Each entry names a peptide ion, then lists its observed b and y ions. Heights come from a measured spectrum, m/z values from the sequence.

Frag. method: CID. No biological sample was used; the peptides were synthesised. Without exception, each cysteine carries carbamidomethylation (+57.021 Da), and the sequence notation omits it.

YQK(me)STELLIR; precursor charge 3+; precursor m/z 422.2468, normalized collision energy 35
401.29|999 y3+; 288.20|619 y2+; 514.37|619 y4+; 376.18|589 b6++; 487.31|529 y8++;
416.25|400 y7++; 751.36|280 b6+; 551.33|240 y9++; 257.69|170 y4++; 292.13|170 b2+;
432.73|140 b7++; 489.27|140 b8++; 643.41|110 y5+; 864.45|90 b7+; 175.12|70 y1+;
201.15|60 y3++; 622.32|60 b5+; 311.66|50 b5++; 434.24|40 b3+; 372.73|20 y6++;
521.27|20 b4+; 545.81|20 b9++; 744.46|20 y6+; 261.14|10 b4++; 322.21|10 y5++;
977.53|10 b8+

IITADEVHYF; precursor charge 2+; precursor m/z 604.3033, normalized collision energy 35
981.43|999 y8+; 521.76|509 b9++; 809.35|210 y6+; 227.18|190 b2+; 491.22|180 y8++;
880.38|170 y7+; 466.21|120 y3+; 565.28|120 y4+; 328.22|70 b3+; 694.32|70 y5+;
1042.52|70 b9+; 879.46|60 b8+; 742.40|50 b7+; 329.15|40 y2+; 514.29|40 b5+;
547.76|40 y9++; 399.26|30 b4+; 643.33|30 b6+; 440.70|20 y7++; 1094.52|20 y9+

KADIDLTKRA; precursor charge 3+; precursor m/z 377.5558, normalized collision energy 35
294.70|999 y5++; 501.78|899 y9++; 408.75|330 y7++; 466.26|270 y8++; 475.30|170 y4+;
543.28|170 b5+; 238.15|70 y4++; 443.26|70 b8++; 315.17|40 b3+; 352.21|40 y6++;
246.16|30 y2+; 328.68|30 b6++; 588.38|30 y5+; 656.36|20 b6+; 703.41|20 y6+;
428.25|10 b4+

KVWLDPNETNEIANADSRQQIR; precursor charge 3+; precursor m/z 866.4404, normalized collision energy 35
978.48|999 y17++; 1185.58|330 y20++; 1035.99|250 y18++; 1092.54|170 y19++; 1235.11|120 y21++;
642.36|100 b5+; 808.41|40 y14++; 394.23|30 y6++; 787.45|30 y6+; 1027.50|30 b18++;
527.33|20 b4+; 929.95|20 y16++; 636.34|10 y11++; 1212.10|10 b21++

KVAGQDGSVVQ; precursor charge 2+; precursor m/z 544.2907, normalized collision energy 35
941.51|999 b10+; 842.44|473 b9+; 246.14|263 y2+; 471.26|158 b10++; 484.29|105 b5+;
604.29|105 y6+; 743.37|105 b8+; 599.31|79 b6+; 228.17|53 b2+; 299.21|53 b3+;
345.21|53 y3+; 421.72|53 b9++; 789.37|53 y8+; 860.41|53 y9+

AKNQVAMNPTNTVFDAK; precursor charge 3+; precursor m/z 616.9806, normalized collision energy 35
496.76|999 y9++; 794.40|752 y7+; 816.40|674 b15++; 992.50|595 y9+; 553.78|584 y10++;
857.43|584 b8+; 743.39|471 b7+; 528.27|460 b10++; 654.82|460 y12++; 541.31|359 b5+;
480.25|348 y4+; 585.29|348 b11++; 579.31|337 y5+; 685.35|258 b13++; 680.36|247 y6+;
218.15|225 y2+; 429.22|202 b8++; 851.91|202 b16++; 704.35|168 y13++; 635.81|146 b12++;
825.40|146 y15++; 758.88|135 b14++; 895.45|135 y8+; 1106.55|112 y10+; 333.18|90 y3+;
372.20|90 b7++; 768.38|90 y14++; 442.24|67 b4+; 477.74|67 b9++; 200.14|56 b2+;
314.18|45 b3+; 889.45|45 y16++; 397.71|34 y7++; 448.23|34 y8++; 340.68|22 y6++;
1055.53|22 b10+; 271.16|11 b5++; 290.16|11 y5++

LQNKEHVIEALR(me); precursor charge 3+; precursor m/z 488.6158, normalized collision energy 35
481.77|999 b8++; 615.38|929 y5+; 611.85|799 y10++; 425.23|699 b7++; 502.30|480 y4+;
375.70|260 b6++; 242.15|230 b2+; 750.39|180 b6+; 714.45|160 y6+; 373.26|150 y3+;
357.73|130 y6++; 675.88|120 y11++; 426.26|100 y7++; 546.30|100 b9++; 242.65|50 b4++;
302.22|50 y2+; 308.19|50 y5++; 554.83|50 y9++; 189.13|40 y1+; 638.36|40 b11++;
849.46|40 b7+; 356.19|30 b3+; 581.81|30 b10++; 613.33|30 b5+; 851.51|30 y7+;
980.55|30 y8+

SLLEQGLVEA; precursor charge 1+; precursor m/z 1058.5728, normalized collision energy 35
840.48|999 b8+; 969.53|819 b9+; 741.41|310 b7+; 616.33|80 y6+; 571.31|60 b5+;
858.46|60 y8+; 745.37|50 y7+; 628.33|40 b6+; 443.25|30 b4+

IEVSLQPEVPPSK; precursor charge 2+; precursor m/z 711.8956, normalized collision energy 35
428.25|999 y4+; 995.54|829 b9+; 753.41|639 y7+; 670.38|360 b6+; 881.47|250 y8+;
429.23|160 b4+; 590.83|150 y11++; 1081.59|120 y10+; 542.32|90 b5+; 1180.66|80 y11+;
994.56|70 y9+; 243.13|40 b2+; 1276.68|40 b12+; 331.20|30 y3+; 342.20|30 b3+;
527.32|30 y5+; 896.47|20 b8+; 655.35|10 y12++; 1092.59|10 b10+

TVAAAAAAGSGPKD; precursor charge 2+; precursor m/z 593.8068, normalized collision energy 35
527.29|999 b13++; 560.27|728 y6+; 844.42|542 y10+; 702.34|525 y8+; 773.38|525 y9+;
416.21|474 y4+; 556.31|474 b7+; 631.30|406 y7+; 503.25|372 y5+; 485.27|339 b6+;
627.35|322 b8+; 771.40|254 b10+; 359.19|237 y3+; 343.20|220 b4+; 684.37|220 b9+;
414.23|169 b5+; 915.45|169 y11+; 828.42|102 b11+; 201.12|68 b2+; 272.16|68 b3+;
543.28|68 y13++; 422.71|51 y10++; 458.23|51 y11++; 262.14|34 y2+; 925.47|34 b12+;
316.16|17 y7++; 387.19|17 y9++; 986.49|17 y12+; 1053.57|17 b13+